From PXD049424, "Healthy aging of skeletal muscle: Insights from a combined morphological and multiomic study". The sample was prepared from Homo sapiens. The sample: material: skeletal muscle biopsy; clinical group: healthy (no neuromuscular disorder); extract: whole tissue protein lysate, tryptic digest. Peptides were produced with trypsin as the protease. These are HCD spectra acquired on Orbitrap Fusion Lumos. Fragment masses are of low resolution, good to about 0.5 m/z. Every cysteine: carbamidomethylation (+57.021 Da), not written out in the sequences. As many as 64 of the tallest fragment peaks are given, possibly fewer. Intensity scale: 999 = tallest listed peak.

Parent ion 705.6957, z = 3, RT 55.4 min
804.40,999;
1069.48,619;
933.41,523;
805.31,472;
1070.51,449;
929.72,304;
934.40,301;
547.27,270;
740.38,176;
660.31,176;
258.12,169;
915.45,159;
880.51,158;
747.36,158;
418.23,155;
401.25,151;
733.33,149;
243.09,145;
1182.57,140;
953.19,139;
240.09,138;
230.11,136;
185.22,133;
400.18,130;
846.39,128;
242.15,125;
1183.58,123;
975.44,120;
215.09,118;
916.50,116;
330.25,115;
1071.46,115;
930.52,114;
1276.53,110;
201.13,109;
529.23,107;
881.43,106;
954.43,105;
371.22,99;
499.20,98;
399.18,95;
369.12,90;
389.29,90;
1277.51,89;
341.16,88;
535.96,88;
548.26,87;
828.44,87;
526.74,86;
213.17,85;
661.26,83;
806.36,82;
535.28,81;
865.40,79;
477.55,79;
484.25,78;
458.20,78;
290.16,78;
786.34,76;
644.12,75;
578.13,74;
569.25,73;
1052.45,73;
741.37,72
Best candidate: IKLEQQVDDLEGSLEQE[+14.0157]K 80% / IKLEQQVDDLEGSLEQEK[+14.0157] 10%
Observed mass: 2114.065 Da
Fragment matches, assuming the first: 290.16 (y2) | 418.23 (y3) | 547.27 (y4) | 660.31 (y5) | 747.36 (y6) | 804.40 (y7) | 933.41 (y8) | 1276.53 (y11) | 242.15 (b2) | 484.25 (b4) | 243.09 (b4(2+)) | 740.38 (b6) | 1069.48 (b9) | 535.28 (b9(2+)) | 1182.57 (b10) | 400.18 (y3-H2O) | 529.23 (y4-H2O) | 786.34 (y7-H2O) | 915.45 (y8-H2O) | 458.20 (y8-H2O(2+)) | 1052.45 (b9-NH3) | 526.74 (b9-NH3(2+) or b9-H2O(2+)) | 548.26 (y4 iso1) | 661.26 (y5 iso1) | 741.37 (b6 iso1) | 805.31 (y7 iso1) | 916.50 (y8-H2O iso1) | 934.40 (y8 iso1) | 1070.51 (b9 iso1) | 1183.58 (b10 iso1) | 1277.51 (y11 iso1)